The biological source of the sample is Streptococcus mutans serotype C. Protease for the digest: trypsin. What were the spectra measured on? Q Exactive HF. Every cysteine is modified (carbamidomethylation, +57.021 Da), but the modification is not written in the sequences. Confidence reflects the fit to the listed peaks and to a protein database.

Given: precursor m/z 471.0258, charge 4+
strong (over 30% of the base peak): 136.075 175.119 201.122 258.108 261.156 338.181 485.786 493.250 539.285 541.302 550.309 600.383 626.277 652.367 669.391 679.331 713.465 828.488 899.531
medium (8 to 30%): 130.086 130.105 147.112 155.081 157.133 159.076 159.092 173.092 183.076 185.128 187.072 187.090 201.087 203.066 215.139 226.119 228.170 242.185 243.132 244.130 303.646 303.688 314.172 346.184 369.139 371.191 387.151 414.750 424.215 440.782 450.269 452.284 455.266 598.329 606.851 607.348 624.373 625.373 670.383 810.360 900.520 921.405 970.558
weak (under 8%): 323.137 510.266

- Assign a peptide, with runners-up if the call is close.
  VKLEQALEAADIKPSIR (0.99)

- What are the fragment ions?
  y1 (175.119); b2 (228.170); internal-AAD (258.108); internal-ALE (314.172); internal-LEQ (371.191); internal-EAAD (387.151); y7++ (414.750); y8++ (450.269); b4-H2O (452.284); y9++ (485.786); y10-H2O++ (541.302); y10++ (550.309); y5 (600.383); y11++ (606.851); b6-NH3 (652.367); b6 (669.391); y6 (713.465); y7 (828.488); y8 (899.531); y9 (970.558)

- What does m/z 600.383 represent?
  m/z 600.383 is labelled y5, which refers to the last 5 residues (KPSIR), charge 1+.